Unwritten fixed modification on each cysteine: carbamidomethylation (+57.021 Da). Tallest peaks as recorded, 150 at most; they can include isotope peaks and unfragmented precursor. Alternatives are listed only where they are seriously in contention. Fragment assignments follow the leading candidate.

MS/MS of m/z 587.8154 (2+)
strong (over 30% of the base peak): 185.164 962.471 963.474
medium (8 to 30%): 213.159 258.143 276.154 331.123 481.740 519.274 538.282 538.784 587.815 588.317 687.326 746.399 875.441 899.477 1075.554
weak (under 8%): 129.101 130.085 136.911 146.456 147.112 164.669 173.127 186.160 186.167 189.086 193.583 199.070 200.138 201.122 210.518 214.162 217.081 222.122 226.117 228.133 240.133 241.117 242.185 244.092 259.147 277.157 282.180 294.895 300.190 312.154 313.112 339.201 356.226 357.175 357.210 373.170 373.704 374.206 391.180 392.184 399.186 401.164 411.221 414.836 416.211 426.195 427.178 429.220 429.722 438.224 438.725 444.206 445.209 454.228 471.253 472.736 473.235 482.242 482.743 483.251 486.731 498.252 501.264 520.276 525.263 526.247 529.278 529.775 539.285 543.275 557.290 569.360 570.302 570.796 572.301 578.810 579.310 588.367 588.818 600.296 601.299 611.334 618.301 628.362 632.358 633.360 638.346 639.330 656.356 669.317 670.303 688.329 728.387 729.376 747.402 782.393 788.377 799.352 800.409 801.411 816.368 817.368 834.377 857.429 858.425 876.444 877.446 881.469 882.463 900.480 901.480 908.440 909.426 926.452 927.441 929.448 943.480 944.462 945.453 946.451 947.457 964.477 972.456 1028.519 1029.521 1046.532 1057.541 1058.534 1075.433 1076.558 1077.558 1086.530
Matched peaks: 129.101: y1-18, 130.085: y1-17, 147.112: y1, 173.127: int LS-28, 185.164: a2, 186.167: a2 M+1, 189.086: int SE-28, 199.070: int SE-18, 200.138: int NI-28, 201.122: int LS, 213.159: b2, 214.162: b2 M+1, 217.081: int SE, 228.133: int NI, 242.185: int IK, 244.092: int EN, 258.143: y2-18, 259.147: y2-18 M+1, 276.154: y2, 277.157: y2 M+1, 282.180: b3-18, 300.190: b3, 313.112: int SEN-18, 331.123: int SEN, 356.226: int NIK, 357.175: int ENI, 357.210: int IKD, 373.170: y3-18, 373.704: y6(2+), 374.206: y6(2+) M+1, 391.180: y3, 392.184: y3 M+1, 411.221: b4-18, 429.220: y7-18(2+), 429.722: y7-18(2+) M+1, 438.224: y7(2+), 438.725: y7(2+) M+1, 444.206: int LSEN, 445.209: int LSEN M+1, 471.253: int NIKD, 472.736: y8-18(2+), 473.235: y8-18(2+) M+1, 481.740: y8(2+), 482.242: y8(2+) M+1, 482.743: y8(2+) M+2, 501.264: y4-18, 519.274: y4, 520.276: y4 M+1, 525.263: b5-18, 526.247: b5-17, 529.278: y9-18(2+), 529.775: y9-18(2+) M+1, 538.282: y9(2+), 538.784: y9(2+) M+1, 539.285: y9(2+) M+2, 543.275: b5, 578.810: parent-18(2+), 579.310: parent-18(2+) M+1, 587.815: parent(2+), 588.317: parent(2+) M+1, 588.818: parent(2+) M+2, 628.362: a6, 632.358: y5, 633.360: y5 M+1, 638.346: b6-18, 639.330: b6-17, 656.356: b6, 728.387: y6-18, 729.376: y6-17, 746.399: y6, 747.402: y6 M+1, 857.429: y7-18, 875.441: y7, 876.444: y7 M+1, 877.446: y7 M+2, 881.469: b8-18, 899.477: b8, 900.480: b8 M+1, 901.480: b8 M+2, 944.462: y8-18, 945.453: y8-17, 946.451: y8-17 M+1, 947.457: y8-17 M+2, 962.471: y8, 963.474: y8 M+1, 964.477: y8 M+2, 1028.519: b9, 1029.521: b9 M+1, 1057.541: y9-18, 1075.554: y9, 1076.558: y9 M+1, 1077.558: y9 M+2
Putative peptide: VLSENIKDEK, high, 99%
Calculated mass: 1173.6241 Da | Backbone bonds with an ion: 9 of 9 | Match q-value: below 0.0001 | Protein: tRNA--hydroxylase (Fjoh_1549, A5FJN4) | Position in protein: 126-135 | Species: Flavobacterium johnsoniae | Stretches of unproven order: none

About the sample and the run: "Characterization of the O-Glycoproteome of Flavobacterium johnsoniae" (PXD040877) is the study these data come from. This sample is of Flavobacterium johnsoniae UW101 origin. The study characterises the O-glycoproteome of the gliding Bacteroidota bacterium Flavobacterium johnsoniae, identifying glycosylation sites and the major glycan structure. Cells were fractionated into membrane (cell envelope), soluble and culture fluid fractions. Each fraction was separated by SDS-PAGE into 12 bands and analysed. Sample details: strain: UW101; material: soluble fraction; extract: SDS-PAGE gel bands, trypsin digest. The digest was prepared with trypsin. Spectrometer: Orbitrap Fusion Lumos.